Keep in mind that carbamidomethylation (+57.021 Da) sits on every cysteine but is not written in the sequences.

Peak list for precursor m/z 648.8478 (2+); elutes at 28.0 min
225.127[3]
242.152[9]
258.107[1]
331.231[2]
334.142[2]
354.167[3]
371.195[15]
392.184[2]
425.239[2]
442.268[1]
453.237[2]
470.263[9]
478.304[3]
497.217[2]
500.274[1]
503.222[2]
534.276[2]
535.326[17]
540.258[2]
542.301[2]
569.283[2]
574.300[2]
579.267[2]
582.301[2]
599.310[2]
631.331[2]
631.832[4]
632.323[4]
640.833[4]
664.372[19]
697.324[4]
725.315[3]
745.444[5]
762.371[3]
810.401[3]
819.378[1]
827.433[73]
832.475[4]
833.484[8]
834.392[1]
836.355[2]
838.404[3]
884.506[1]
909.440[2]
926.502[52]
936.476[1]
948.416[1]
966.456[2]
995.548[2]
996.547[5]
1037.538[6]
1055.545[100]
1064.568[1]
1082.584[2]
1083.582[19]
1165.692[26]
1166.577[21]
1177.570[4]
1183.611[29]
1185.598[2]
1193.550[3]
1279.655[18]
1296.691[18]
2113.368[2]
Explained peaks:
331.231 → y3
478.304 → y4
535.326 → y5
664.372 → y6
827.433 → y7
926.502 → y8
1055.545 → y9
1183.611 → y10
242.152 → b2
371.195 → b3
470.263 → b4
762.371 → b6
966.456 → b8
810.401 → y7-NH3
1037.538 → y9-H2O
1166.577 → y10-NH3
225.127 → b2-NH3
354.167 → b3-NH3
453.237 → b4-NH3
442.268 → a4
1296.691 → prec
258.107 → internal QE
334.142 → internal EGF
392.184 → internal EVY
Putative peptide: LQEVYEGFIAK (secure)
Formula: C61H93N13O18
Precursor mass error: +3.8 ppm
Measured neutral mass: 1295.681 Da
Order not shown by the fragments: I9-K11
Probably co-isolated: VLSYSPSTLSLK [z=2] - y7 745.444, y8 832.475, y9 995.548, y10 1082.584

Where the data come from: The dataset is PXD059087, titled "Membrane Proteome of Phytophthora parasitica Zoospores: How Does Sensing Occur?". The origin of the sample is Phytophthora nicotianae. Recorded for this sample: material: zoospore flagella membrane fraction; time: zoospore stage; medium: V8 liquid medium, then 2% water agar for 7 days, zoospores released in water; extract: membrane-enriched (Mem-PER), SDS-PAGE gel band in-gel tryptic digest. Protease used: trypsin. Which instrument? timsTOF Pro.